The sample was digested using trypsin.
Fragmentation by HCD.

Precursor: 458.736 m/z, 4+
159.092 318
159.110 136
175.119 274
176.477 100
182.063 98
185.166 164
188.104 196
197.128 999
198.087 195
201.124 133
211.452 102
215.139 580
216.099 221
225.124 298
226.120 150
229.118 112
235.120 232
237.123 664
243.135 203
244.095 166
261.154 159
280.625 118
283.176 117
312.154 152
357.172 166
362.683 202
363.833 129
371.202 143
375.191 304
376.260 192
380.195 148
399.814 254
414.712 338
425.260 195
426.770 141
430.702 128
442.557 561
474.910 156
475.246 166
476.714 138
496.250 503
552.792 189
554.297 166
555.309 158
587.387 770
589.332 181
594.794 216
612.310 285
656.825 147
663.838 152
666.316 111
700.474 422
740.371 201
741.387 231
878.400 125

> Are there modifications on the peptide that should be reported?
No reportable modification.

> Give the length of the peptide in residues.
Length: 15 residues.

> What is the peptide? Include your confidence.
ELEINEILEHHDVNK (confidence 99%)

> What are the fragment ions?
215.14 [a2]; 225.12 [b2-H2O]; 243.14 [b2]; 261.15 [y2]; 375.19 [y6++]; 380.20 [int(LEH)]; 430.70 [y7-H2O++]; 475.25 [y4]; 496.25 [y8++]; 552.79 [y9++]; 612.31 [y5]; 878.40 [y7]

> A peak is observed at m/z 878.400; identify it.
The identity of the m/z 878.400 peak is y7: the last 7 residues (EHHDVNK), charge 1+.

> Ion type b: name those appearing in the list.
b2.